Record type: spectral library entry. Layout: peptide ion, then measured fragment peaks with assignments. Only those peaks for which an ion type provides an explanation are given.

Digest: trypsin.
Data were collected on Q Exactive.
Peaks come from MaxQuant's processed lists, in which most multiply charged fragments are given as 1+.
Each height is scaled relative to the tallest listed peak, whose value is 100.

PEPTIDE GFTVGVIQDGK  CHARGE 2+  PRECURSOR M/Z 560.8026
120.081 65 immonium F
129.102 45 y1-H2O
130.086 12 y1-NH3
147.112 18 y1
173.128 47 int TV-CO
177.102 77 a2
186.123 12 y2-H2O
201.123 13 int TV
204.134 26 y2
205.096 42 b2
242.149 11 int IQ
244.092 9 int QD
270.180 9 int GVI
288.133 63 b3-H2O
306.145 31 b3
319.160 36 y3
357.175 12 int IQD
429.209 14 y4-H2O
430.192 23 y4-NH3
447.216 21 y4
716.390 100 y7
815.457 24 y8
Match probability: 0.99

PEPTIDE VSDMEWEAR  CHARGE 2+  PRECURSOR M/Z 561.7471
102.055 22 immonium E
104.053 21 immonium M
158.092 14 y1-NH3
159.091 20 immonium W
159.112 73 a2
175.118 57 y1
187.107 35 b2
246.155 56 y2
284.122 25 b3-H2O
302.133 23 b3
375.195 20 y3
690.316 58 y5
821.355 73 y6
936.383 94 y7
1023.415 100 y8
Match probability: 0.99

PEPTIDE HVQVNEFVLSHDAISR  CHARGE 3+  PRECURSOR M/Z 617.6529
101.071 7 immonium Q
102.055 16 immonium E
110.071 100 immonium H
120.080 59 immonium F
175.118 13 y1
200.139 7 int VQ-CO
209.139 57 a2
228.133 11 int VQ
237.133 28 b2
244.092 9 int NE
347.180 12 b3-H2O
393.196 8 y7++
446.269 29 y4
449.740 7 y8++
561.296 27 y5
690.319 7 b6-NH3
698.353 39 y6
707.340 42 b6
785.385 50 y7
854.412 26 b7
898.465 40 y8
953.470 8 b8
997.533 12 y9
Match probability: 0.99